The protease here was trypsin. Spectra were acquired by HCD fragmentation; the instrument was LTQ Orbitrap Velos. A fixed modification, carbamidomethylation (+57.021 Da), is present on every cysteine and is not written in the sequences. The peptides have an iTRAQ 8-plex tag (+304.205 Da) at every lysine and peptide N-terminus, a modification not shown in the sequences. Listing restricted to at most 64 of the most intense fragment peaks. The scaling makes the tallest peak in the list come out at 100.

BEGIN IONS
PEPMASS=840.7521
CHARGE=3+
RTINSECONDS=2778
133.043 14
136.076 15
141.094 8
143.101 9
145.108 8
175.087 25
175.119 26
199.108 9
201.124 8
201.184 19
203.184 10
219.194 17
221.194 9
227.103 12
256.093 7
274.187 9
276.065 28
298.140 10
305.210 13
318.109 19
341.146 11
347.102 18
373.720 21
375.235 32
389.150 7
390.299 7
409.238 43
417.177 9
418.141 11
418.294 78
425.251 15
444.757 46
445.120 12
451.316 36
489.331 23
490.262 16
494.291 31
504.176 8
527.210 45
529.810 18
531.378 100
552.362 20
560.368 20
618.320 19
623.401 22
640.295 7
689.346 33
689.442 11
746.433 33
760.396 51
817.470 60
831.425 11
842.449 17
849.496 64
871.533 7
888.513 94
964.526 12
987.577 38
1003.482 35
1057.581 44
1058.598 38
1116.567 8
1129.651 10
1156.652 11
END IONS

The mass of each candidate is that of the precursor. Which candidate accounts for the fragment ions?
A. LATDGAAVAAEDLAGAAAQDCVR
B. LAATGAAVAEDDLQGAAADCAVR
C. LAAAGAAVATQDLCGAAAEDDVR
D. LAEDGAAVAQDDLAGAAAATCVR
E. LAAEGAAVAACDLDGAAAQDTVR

Answer: E

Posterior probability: 0.90
Peak assignments:
| m/z | ion |
|---|---|
| 888.513 | b7 |
| 418.294 | b1 |
| 817.470 | b6 |
| 760.396 | y7 |
| 987.577 | b8 |
| 1003.482 | y10 |
| 746.433 | b5 |
| 375.235 | y3 |
| 276.065 | int(CD) |
| 175.119 | y1 |
| 489.331 | b2 |
| 560.368 | b3 |
| 618.320 | y5 |
| 347.102 | int(ACD) |
| 490.262 | y4 |
| 133.043 | immonium C(cam) |
| 305.210 | intact tag |
| 831.425 | y8 |
| 418.141 | int(AACD) |
| 1129.651 | b10 |
| 274.187 | y2 |
| 504.176 | int(CDLD) |
| 1116.567 | y11 |
| 201.124 | int(TV) |
| 389.150 | int(CDL) |
| 390.299 | a1 |